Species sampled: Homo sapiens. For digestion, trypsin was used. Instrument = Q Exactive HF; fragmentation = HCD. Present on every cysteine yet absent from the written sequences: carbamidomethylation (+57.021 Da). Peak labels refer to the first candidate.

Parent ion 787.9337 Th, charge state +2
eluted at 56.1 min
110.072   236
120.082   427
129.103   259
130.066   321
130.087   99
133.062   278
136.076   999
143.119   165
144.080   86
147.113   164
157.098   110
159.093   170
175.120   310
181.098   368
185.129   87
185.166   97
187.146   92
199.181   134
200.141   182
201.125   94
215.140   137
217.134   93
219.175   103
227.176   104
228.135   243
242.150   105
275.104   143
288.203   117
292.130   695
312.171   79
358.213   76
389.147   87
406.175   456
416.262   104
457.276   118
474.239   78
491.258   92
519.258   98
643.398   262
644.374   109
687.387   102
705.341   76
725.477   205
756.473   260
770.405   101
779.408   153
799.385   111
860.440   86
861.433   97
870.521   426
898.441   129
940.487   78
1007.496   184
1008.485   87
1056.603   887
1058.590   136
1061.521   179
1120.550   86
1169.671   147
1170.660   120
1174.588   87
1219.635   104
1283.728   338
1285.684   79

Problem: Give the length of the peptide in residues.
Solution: 12 amino acid residues.

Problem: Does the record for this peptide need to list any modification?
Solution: No, there is none to report.

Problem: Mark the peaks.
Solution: 175.12 (y(1)), 288.20 (y(2)), 416.26 (y(3)), 643.40 (y(5)), 756.47 (y(6)), 870.52 (y(7)), 1056.60 (y(8)), 1169.67 (y(9)), 1283.73 (y(10)), 292.13 (b(2)), 406.18 (b(3)), 519.26 (b(4)), 705.34 (b(5)), 275.10 (b(2)-NH3), 389.15 (b(3)-NH3), 779.41 (parent-NH3++), 200.14 (int. NI-CO), 228.14 (int. NI), 242.15 (int. LQ), 136.08 (imm. Y), 159.09 (imm. W)

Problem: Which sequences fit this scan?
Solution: YQNIWNINLQLR
Confidence: 99%

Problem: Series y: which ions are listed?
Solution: y1, y2, y3, y5, y6, y7, y8, y9 and y10.

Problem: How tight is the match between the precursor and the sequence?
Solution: The m/z should be 787.9255 in theory, so the error is +10.4 ppm.

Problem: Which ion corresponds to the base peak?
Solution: The peak at m/z 136.076 comes from imm. Y, that is, the immonium ion of tyrosine.

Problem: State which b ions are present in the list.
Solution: b2, b3, b4 and b5.